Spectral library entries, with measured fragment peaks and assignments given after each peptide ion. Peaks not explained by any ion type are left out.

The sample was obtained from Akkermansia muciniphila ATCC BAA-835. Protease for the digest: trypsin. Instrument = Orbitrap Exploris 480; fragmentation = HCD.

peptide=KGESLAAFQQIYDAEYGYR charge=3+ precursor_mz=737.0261
mz 101.071 abund 243 (immonium Q)
mz 120.081 abund 508 (immonium F)
mz 136.076 abund 418 (immonium Y)
mz 175.119 abund 121 (y1)
mz 329.184 abund 100 (b7^2+)
mz 395.203 abund 102 (y3)
mz 402.714 abund 90 (b8^2+)
mz 497.272 abund 91 (b5-18)
mz 515.284 abund 81 (b5)
mz 530.771 abund 135 (b10^2+)
mz 558.266 abund 208 (y4)
mz 586.320 abund 185 (b6)
mz 657.355 abund 581 (b7)
mz 687.306 abund 153 (y5)
mz 758.347 abund 384 (y6)
mz 804.424 abund 316 (b8)
mz 873.372 abund 477 (y7)
mz 1036.436 abund 999 (y8)
mz 1060.542 abund 374 (b10)
mz 1149.520 abund 211 (y9)
mz 1173.614 abund 86 (b11)
Estimated probability: 99%

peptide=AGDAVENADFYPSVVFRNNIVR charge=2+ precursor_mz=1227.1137
mz 175.119 abund 242 (y1)
mz 315.130 abund 57 (b4)
mz 386.204 abund 43 (a5)
mz 414.199 abund 35 (b5)
mz 615.361 abund 31 (y5)
mz 728.323 abund 30 (b8)
mz 732.409 abund 55 (y12^2+)
mz 805.944 abund 878 (y13^2+)
mz 806.445 abund 999 (y13^2+ 13C)
mz 843.350 abund 67 (b9)
mz 854.950 abund 34 (y14-17^2+)
mz 863.453 abund 41 (y14^2+)
mz 901.495 abund 45 (y7-17)
mz 955.993 abund 141 (y16^2+)
mz 956.500 abund 201 (y16^2+ 13C)
mz 1097.042 abund 31 (y19-17^2+)
mz 1105.580 abund 580 (y19^2+)
mz 1106.072 abund 906 (y19^2+ 13C)
mz 1153.485 abund 30 (b11)
mz 1163.073 abund 124 (y20^2+)
mz 1218.105 abund 110 (parent-18^2+)
mz 1218.604 abund 443 (parent-17^2+)
mz 1283.726 abund 188 (y11-17)
mz 1300.756 abund 46 (y11)
mz 1446.792 abund 46 (y12-17)
Estimated probability: 99%